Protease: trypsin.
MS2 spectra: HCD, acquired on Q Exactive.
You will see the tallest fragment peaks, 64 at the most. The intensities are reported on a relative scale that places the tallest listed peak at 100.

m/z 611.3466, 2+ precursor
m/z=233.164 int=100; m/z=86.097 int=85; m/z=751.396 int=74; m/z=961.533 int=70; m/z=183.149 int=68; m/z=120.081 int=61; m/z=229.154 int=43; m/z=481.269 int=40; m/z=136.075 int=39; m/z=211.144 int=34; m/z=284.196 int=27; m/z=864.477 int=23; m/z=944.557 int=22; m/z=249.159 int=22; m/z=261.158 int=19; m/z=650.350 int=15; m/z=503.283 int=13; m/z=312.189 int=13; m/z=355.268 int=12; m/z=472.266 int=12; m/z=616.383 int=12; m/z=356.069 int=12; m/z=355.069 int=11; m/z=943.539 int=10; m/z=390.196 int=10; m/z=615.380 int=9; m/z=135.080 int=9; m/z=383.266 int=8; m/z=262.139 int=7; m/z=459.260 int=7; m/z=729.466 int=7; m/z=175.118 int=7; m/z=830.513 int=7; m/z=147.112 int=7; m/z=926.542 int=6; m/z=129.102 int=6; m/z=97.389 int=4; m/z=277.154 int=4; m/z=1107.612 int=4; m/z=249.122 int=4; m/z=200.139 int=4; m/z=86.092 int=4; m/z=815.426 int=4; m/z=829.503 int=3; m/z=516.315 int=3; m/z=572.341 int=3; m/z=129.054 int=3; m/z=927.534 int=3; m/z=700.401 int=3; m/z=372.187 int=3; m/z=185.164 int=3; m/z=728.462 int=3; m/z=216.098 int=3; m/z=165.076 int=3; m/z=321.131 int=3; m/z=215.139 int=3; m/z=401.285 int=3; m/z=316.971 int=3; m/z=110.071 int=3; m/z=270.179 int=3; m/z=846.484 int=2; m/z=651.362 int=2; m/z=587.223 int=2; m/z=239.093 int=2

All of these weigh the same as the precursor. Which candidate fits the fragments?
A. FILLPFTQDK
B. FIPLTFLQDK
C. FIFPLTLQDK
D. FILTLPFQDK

Which one? B, FIPLTFLQDK.

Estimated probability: 99%
Peak annotations: L/I immonium (86.097); F immonium (120.081); y1-H2O+ (129.102); y1+ (147.112); internal IP-CO (183.149); internal IP (211.144); internal LT (215.139); a2+ (233.164); internal TF (249.122); b2+ (261.158); y2+ (262.139); internal PLT (312.189); y3-H2O+ (372.187); y3+ (390.196); internal PLTF (459.260); y8-H2O++ (472.266); y8++ (481.269); y4+ (503.283); b5+ (572.341); y5+ (650.350); internal PLTFLQ (700.401); y6+ (751.396); y7+ (864.477); y8+ (961.533)